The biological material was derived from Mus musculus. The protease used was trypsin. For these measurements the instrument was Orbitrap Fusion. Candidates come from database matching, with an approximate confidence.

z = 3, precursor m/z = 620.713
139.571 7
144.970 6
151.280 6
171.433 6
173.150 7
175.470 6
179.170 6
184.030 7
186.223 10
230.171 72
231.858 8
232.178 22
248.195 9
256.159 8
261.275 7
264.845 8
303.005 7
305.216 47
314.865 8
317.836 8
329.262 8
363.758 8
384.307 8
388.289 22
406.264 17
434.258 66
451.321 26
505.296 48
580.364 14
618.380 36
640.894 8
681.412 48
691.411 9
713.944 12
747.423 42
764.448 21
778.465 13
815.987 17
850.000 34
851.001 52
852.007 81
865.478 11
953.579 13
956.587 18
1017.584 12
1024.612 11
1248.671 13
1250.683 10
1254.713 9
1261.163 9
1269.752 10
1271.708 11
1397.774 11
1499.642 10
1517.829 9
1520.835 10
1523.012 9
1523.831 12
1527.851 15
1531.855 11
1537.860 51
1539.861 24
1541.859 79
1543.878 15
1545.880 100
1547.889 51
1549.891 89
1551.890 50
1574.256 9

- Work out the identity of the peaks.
  451.321 [y1]; 580.364 [y2]; 681.412 [y3]; 713.944 [y7^2]; 434.258 [b1]; 505.296 [b2]; 618.380 [b3]; 747.423 [b4]; 640.894 [b6^2]; 406.264 [a1]; 305.216 [tag ion]

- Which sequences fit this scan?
    (+304.21)-EALEK(+304.21)TEK(+304.21) (prob. 99%)

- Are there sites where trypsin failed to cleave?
  1 missed, following K5.